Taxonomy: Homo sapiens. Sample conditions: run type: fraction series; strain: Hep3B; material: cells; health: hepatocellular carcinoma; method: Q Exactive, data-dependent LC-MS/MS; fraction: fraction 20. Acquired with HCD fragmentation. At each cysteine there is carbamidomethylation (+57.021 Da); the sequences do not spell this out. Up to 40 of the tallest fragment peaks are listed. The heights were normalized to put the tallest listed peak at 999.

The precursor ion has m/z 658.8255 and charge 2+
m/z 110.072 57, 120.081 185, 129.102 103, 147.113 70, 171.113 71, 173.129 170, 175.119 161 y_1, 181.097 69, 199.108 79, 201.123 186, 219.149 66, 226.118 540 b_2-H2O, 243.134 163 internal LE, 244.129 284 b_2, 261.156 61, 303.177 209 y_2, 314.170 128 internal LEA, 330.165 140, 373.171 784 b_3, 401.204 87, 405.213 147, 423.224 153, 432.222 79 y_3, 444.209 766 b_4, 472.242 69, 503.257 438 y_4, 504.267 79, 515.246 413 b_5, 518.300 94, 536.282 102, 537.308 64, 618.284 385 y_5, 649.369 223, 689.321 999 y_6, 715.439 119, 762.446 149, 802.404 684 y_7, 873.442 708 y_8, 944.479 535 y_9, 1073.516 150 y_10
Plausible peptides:
- [+43.0058]-SLEAAIADAEQR	99%
Mods: carbamylation on the N-terminus
Elemental formula: C53H89N17O22
Monoisotopic mass: 1315.6368 Da
Cleavages seen: 10 of 11
Protein match: Keratin, type II cytoskeletal 8 (KRT8, P05787)
Position in protein: 330-341
Species: Homo sapiens
Observed mass: 1315.636 Da
Residues the ladder does not order: S1-L2